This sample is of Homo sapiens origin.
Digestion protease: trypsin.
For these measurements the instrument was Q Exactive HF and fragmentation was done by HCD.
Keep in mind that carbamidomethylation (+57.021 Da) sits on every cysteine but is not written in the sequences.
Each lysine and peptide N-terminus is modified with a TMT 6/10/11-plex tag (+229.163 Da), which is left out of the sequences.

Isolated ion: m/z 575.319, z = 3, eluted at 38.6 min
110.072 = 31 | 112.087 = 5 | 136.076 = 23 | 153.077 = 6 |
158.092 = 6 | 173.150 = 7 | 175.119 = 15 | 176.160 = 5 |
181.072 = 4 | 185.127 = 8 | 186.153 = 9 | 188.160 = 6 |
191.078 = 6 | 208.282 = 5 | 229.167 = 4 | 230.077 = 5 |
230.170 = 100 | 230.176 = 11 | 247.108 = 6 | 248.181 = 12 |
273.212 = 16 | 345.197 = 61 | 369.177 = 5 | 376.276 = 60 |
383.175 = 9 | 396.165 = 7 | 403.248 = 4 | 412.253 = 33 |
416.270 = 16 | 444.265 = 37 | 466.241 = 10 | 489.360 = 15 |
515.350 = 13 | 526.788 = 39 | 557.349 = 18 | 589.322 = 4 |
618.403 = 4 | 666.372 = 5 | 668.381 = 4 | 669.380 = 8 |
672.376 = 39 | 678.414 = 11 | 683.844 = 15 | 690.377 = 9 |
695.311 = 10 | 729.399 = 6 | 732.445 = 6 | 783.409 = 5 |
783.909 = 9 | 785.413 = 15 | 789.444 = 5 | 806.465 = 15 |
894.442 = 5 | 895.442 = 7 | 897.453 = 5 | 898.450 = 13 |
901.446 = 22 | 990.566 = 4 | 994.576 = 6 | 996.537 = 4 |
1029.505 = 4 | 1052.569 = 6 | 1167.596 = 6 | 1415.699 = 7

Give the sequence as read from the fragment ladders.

Precursor m/z 575.319 at 3+ works out to 1722.935 Da neutral mass.

y ions: C-terminus first, starting mass water plus a proton (19.018):
y1 376.276: +357.258 = K(+229.16)
y ion 1052.569: +676.293 = a gap, not read here
y ion 1167.596: +115.027 = D
Final y -> MH+: 556.35 = a gap, not read here

The b series is read from the N-terminus and starts from a proton (1.007):
b1 345.197: +344.190 = D with the terminal +229.16
b2 444.265: +99.068 = V
b3 557.349: +113.084 = L/I
b4 672.376: +115.027 = D
b5 729.399: +57.023 = G
b7 901.446: +172.047 = a gap (could be D + G, in either order)
b8 1029.505: +128.059 = Q
MH+ - H2O - last b ion: 676.43 = a gap, not read here

Given the precursor mass, the b ion at 1029.505 and the y ion at 376.276 break bonds that are 319.17 apart: a gap (could be R + Y, in either order)

From these steps alone: DVLDG<gap 172.047>Q<gap 319.17>K. Mass does not tell L from I, so L stands for either.

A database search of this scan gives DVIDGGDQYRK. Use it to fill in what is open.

The gap of 172.047 is GD, calculated 172.048.
The gap of 319.17 is YR, calculated 319.164.
Whole peptide: calculated 1722.931 Da, measured 1722.935.

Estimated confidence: 0.99
Peak identities: {"112.087": "Imm-R-NH3", "136.076": "Imm-Y", "230.077": "internal-DGG", "230.170": "cleaved tag", "345.197": "b1", "376.276": "y1", "412.253": "y4 2+", "416.270": "a2", "444.265": "b2", "515.350": "y2-NH3", "526.788": "y7 2+", "557.349": "b3", "672.376": "b4", "678.414": "y3-NH3", "690.377": "y10 2+", "729.399": "b5", "806.465": "y4-NH3", "901.446": "b7", "1029.505": "b8", "1052.569": "y7", "1167.596": "y8"}